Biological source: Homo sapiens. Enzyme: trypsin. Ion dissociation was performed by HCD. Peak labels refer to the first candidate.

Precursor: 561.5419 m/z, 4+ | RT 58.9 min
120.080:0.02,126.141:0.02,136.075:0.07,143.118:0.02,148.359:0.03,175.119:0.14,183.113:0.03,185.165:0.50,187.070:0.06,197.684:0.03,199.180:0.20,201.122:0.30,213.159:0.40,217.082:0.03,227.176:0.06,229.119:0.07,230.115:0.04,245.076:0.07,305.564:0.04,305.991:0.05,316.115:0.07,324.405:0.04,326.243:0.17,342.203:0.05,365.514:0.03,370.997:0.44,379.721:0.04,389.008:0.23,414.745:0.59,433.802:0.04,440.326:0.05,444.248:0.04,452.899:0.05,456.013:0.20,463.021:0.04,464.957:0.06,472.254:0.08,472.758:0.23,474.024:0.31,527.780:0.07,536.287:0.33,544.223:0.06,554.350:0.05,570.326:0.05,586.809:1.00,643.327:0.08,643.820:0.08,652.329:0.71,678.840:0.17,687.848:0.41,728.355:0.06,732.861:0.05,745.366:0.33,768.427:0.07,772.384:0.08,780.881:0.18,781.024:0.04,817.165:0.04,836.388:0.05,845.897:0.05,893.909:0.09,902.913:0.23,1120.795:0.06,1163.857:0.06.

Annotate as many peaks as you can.
586.809 [y10(2+)]; 652.329 [y11(2+)]; 414.745 [y7(2+)]; 185.165 [a2]; 687.848 [y12(2+)]; 213.159 [b2]; 745.366 [y13(2+)]; 536.287 [y9(2+)]; 201.122 [int LD-CO]; 902.913 [y16(2+)]; 199.180 [int IL-CO]; 780.881 [y14(2+)]; 326.243 [b3]; 678.840 [y12-H2O(2+)]; 175.119 [y1]; 893.909 [y16-H2O(2+)]; 643.327 [y11-H2O(2+)]; 472.254 [y8(2+)]; 643.820 [y11-NH3(2+)]; 245.076 [int DE]; 229.119 [int LD]; 316.115 [int DEA]; 187.070 [int AD]; 227.176 [int IL]; 836.388 [y15-H2O(2+)]; 342.203 [int ILD]; 554.350 [b5]; 230.115 [int TQ]; 217.082 [int DE-CO]

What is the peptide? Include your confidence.
* LVILDEADAMTQDAQNALRR - 99%

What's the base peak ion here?
m/z 586.809 is y10(2+): the last 10 residues (TQDAQNALRR), charge 2+.